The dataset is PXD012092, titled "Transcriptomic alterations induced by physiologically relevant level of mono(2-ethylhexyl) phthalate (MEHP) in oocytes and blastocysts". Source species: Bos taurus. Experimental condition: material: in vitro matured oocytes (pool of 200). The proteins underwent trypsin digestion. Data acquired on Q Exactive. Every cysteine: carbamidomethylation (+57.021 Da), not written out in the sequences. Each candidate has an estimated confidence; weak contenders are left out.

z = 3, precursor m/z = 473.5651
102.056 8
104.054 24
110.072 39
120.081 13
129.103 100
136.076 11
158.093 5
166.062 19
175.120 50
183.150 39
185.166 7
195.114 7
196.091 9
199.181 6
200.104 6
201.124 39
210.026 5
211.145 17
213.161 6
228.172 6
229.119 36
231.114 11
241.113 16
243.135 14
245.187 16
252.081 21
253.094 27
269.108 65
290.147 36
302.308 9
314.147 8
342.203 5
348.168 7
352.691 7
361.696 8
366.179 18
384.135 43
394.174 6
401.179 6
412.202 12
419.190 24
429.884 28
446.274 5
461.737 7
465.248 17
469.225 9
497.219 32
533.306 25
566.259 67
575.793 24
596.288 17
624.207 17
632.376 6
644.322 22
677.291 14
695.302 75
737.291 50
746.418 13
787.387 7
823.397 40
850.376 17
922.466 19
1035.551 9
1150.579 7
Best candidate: MHDIVKEFEDR, 99%
Modifications: none; Calculated mass: 1417.6660 Da; Precursor error: +5.3 ppm; Matched intensity: 65%; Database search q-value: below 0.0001
Ions assigned: 102.06 is imm(E); 104.05 is imm(M); 110.07 is imm(H); 120.08 is imm(F); 158.09 is y1-NH3+; 175.12 is y1+; 185.17 is int IV-CO; 201.12 is int DI-CO; 213.16 is int IV; 228.17 is int VK; 229.12 is int DI; 241.11 is a2+; 253.09 is int HD; 269.11 is b2+; 290.15 is y2+; 366.18 is int HDI; 384.14 is b3+; 401.18 is y3-H2O+; 412.20 is y6++; 419.19 is y3+; 429.88 is y10+++; 461.74 is y7++; 465.25 is int HDIV; 469.23 is a4+; 497.22 is b4+; 566.26 is y4+; 575.79 is y9++; 596.29 is b5+; 644.32 is y10++; 677.29 is y5-H2O+; 695.30 is y5+; 823.40 is y6+; 922.47 is y7+; 1035.55 is y8+; 1150.58 is y9+